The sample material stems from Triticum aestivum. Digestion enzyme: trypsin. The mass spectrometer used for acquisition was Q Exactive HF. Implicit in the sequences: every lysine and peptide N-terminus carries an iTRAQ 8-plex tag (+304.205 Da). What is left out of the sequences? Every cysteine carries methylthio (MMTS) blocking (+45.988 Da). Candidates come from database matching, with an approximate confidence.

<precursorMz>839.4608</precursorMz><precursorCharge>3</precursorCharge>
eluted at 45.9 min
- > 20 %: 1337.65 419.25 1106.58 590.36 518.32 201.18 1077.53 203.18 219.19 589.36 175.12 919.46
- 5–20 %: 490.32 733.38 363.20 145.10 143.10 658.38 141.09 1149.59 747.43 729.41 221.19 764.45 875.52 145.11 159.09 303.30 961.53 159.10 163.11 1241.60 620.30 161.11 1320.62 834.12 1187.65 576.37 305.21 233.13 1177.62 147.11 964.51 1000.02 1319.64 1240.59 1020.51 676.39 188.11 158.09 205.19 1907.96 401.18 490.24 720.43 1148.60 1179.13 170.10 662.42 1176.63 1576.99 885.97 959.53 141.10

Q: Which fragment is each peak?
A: y1 +R 175.12; y3 +ST 363.20; y5 +QE 620.30; y6 +L 733.38; y7 +W 919.46; y8 +T 1020.51; y9 +G 1077.53; y10 +Y 1240.59; y11 +P 1337.65; y14++ +SAK 964.51; y15++ +A 1000.02; b1 +N 419.25; b2 +V 518.32; b3 +A 589.36; b4 +S 676.39; b5 +A 747.43; b6++ +K 590.36; b8++ +PY 720.43; y1-NH3 158.09; y11-H2O 1319.64; y11-NH3 1320.62; b4-H2O 658.38; b5-H2O 729.41; a2 490.32; internal ASAK 662.42; imm W 159.09; cleaved tag 305.21; y10 iso1 1241.60

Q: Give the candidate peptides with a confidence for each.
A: NVASAKPYGTWLQESTR [99%]

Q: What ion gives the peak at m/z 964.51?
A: Ion y14++ is the peak at m/z 964.51: the last 14 residues (SAKPYGTWLQESTR), charge 2+.

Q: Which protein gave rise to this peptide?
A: glutamate synthase (ferredoxin) (FdGOGAT-B, A0A866W0J1), residues 501 to 517 (not unique: other genes encoding it, 7).